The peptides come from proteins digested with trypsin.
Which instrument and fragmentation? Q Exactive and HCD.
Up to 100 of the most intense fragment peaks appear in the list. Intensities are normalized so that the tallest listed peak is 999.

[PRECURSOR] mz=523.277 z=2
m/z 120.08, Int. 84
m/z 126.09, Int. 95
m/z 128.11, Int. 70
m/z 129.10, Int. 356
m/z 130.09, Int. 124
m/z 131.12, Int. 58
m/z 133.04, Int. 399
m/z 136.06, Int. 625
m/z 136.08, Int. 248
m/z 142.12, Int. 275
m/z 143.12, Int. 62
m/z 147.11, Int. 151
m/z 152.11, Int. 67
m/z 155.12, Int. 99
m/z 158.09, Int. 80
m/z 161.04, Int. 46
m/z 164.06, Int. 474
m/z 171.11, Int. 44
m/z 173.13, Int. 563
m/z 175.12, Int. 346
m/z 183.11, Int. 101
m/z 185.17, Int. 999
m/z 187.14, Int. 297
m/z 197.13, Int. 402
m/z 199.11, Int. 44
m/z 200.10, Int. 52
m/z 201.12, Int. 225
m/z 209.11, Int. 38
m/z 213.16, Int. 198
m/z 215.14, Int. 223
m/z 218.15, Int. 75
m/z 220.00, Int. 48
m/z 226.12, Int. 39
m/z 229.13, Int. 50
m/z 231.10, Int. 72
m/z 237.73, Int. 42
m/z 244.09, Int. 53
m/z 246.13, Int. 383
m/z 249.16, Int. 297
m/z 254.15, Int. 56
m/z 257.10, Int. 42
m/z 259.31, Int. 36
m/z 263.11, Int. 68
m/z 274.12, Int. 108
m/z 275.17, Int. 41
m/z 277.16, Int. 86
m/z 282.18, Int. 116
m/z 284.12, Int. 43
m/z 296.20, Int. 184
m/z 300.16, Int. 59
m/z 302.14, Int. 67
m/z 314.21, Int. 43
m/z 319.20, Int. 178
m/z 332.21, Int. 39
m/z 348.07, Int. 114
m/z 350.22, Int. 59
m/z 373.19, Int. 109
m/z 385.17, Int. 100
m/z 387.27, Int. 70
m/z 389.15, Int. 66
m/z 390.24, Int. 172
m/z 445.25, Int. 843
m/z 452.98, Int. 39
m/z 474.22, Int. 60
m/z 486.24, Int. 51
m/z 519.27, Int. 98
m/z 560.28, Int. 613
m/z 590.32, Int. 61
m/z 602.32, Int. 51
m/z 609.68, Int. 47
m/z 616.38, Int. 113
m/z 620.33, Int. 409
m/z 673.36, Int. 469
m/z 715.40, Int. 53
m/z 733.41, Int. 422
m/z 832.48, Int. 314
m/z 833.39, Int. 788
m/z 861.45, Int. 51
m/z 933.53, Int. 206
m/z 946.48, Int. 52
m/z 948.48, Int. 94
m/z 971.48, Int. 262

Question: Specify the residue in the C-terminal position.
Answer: R, arginine.

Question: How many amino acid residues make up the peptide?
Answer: Its length is 10 residues.

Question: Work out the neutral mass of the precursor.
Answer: 1044.539 Da, where the mass equals 2 times (m/z − 1.00728).

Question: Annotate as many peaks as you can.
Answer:
185.17 → a2
445.25 → y5
833.39 → y8
560.28 → y6
673.36 → y7
133.04 → imm C(cam)
175.12 → y1
213.16 → b2
373.19 → b3
158.09 → y1-NH3
389.15 → internal C[Carbamidomethyl]LN[Deamidated]
244.09 → internal N[Deamidated]GA
200.10 → internal GAA
946.48 → y9
229.13 → y2-NH3

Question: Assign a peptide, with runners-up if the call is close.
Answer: VIC[Carbamidomethyl]LN[Deamidated]GAAAR - near certain, 99%

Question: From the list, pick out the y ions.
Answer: y1, y5, y6, y7, y8 and y9.